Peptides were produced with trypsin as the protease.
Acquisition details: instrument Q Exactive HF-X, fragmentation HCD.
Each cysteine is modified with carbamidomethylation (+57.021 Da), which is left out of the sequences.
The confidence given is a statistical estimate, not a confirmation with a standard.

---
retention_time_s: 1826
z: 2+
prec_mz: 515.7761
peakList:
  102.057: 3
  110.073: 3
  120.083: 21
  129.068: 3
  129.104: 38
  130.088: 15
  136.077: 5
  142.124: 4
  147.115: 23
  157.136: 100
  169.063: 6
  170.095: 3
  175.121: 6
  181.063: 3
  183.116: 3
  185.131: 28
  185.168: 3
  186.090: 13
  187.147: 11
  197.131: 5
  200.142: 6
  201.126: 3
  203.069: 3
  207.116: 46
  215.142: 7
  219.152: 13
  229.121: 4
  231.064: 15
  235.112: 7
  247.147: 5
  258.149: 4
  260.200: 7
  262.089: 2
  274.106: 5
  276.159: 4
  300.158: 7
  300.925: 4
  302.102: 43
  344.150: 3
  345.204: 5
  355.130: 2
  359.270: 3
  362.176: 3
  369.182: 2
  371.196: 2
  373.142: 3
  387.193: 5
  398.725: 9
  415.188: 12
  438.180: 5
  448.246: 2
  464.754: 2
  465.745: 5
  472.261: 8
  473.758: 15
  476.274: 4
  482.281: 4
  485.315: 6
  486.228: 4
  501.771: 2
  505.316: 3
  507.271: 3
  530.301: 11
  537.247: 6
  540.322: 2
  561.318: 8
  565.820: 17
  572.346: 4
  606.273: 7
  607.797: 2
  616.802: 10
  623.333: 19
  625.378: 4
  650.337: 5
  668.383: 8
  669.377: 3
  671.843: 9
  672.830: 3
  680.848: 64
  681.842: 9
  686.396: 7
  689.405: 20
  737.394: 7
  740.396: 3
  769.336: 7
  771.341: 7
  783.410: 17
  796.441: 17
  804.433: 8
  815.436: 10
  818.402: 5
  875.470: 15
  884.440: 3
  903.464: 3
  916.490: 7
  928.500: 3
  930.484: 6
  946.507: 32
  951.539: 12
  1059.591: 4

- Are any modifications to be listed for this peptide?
  Modifications to report: none.

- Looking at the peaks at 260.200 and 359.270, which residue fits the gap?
  The residue mass of valine (V) is 99.068, which matches the gap of 99.070.

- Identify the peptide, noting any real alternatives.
  * SFGNHEVLK, probability 0.99

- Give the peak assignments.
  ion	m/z
imm. E	102.057
imm. H	110.073
imm. F	120.083
y(1)-H2O	129.104
y(1)-NH3	130.088
y(1)	147.115
a(2)	207.116
b(2)	235.112
y(2)	260.200
y(3)	359.270
y(7)²⁺	398.725
y(8)²⁺	472.261
y(5)	625.378
y(7)	796.441
b(8)	884.440
Likely co-fragmented peptide: LTENSPQLK (2+, m/z 515.29): b(2) 215.142, y(4) 485.315, y(5) 572.346, y(6) 686.396, y(7) 815.436, y(8) 916.490